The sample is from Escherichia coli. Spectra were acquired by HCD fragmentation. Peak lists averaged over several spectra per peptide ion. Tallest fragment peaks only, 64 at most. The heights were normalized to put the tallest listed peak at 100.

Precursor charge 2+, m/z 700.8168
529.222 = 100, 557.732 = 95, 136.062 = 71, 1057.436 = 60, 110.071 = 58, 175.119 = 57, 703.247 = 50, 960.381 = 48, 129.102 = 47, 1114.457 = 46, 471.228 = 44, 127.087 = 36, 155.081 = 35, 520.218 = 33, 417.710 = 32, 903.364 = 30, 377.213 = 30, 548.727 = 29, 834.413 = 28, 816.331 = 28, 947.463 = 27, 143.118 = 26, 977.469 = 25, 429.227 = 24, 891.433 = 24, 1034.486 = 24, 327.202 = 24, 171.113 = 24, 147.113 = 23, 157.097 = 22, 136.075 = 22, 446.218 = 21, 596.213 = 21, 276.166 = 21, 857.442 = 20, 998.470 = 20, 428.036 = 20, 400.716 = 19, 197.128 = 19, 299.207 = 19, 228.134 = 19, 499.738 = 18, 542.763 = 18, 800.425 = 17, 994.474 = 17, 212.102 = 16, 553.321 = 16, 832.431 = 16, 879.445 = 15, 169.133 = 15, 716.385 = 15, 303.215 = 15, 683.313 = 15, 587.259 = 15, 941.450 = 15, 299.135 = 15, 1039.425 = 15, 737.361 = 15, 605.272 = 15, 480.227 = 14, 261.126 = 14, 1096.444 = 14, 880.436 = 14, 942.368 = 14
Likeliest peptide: TSSMDYYHQLR
Certainty: firm, 99%
Molecular formula: C60H89N17O20S; Intensity explained: 12%; Organism: Escherichia coli; Order not fixed by the main ion series: T1-M4, H8-L10
Matched peaks: 175.119 is y1, 553.321 is y4, 716.385 is y5, 879.445 is y6, 994.474 is y7, 110.071 is imm H, 136.075 is imm Y, 880.436 is y6 isotope